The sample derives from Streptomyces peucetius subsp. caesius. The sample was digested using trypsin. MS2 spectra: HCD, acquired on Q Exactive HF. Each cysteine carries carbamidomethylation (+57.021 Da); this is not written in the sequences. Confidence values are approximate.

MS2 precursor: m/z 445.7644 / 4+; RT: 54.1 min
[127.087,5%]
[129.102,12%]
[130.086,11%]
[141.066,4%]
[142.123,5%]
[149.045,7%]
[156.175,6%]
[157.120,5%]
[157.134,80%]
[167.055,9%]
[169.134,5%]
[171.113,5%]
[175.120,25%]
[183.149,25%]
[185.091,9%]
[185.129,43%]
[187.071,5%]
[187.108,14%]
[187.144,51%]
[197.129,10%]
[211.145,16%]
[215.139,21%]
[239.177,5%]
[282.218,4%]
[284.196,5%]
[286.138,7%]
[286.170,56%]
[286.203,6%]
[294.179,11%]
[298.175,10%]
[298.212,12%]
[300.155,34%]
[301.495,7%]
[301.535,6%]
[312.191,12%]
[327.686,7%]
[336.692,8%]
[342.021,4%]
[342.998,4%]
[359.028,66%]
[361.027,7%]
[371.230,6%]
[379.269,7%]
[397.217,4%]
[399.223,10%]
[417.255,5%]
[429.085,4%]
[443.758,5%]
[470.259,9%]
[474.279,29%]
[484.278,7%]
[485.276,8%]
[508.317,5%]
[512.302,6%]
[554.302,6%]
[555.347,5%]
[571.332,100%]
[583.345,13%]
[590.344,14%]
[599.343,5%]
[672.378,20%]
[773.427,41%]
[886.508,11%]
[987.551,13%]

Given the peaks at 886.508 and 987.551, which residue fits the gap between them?
The gap is 101.043, which matches threonine (T), residue mass 101.048.

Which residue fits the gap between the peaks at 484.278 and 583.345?
Taking the difference yields 99.067, in agreement with valine (V), residue mass 99.068.

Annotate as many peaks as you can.
y1 at 175.120, y4 at 417.255, y5 at 474.279, y6 at 571.332, y6^2 at 286.170, y7 at 672.378, y7^2 at 336.692, y8 at 773.427, y9 at 886.508, y9^2 at 443.758, y10 at 987.551, y12^2 at 599.343, b2 at 185.129, b3 at 298.212, b5 at 484.278, b6 at 583.345, y6-17 at 554.302, y7-18^2 at 327.686, y10-18^2 at 485.276, y12-18^2 at 590.344, a2 at 157.134, a6 at 555.347, int. VP-28 at 169.134, int. PL-28 at 183.149, int. AD at 187.071, int. LT-28 at 187.144, int. VP at 197.129, int. PL at 211.145, int. LT at 215.139, int. ADV at 286.138, int. PLT-18 at 294.179, int. LAD at 300.155, int. PLT at 312.191, int. PGGGK at 397.217, int. LADV at 399.223

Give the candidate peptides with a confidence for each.
ALLADVPLTLTTPGGGKR
ID confidence: 0.99

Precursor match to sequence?
theoretical_mz=445.7636; error=+1.7 ppm.

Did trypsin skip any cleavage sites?
Count: 1. Location: after K17.

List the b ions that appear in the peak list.
b2, b3, b5 and b6.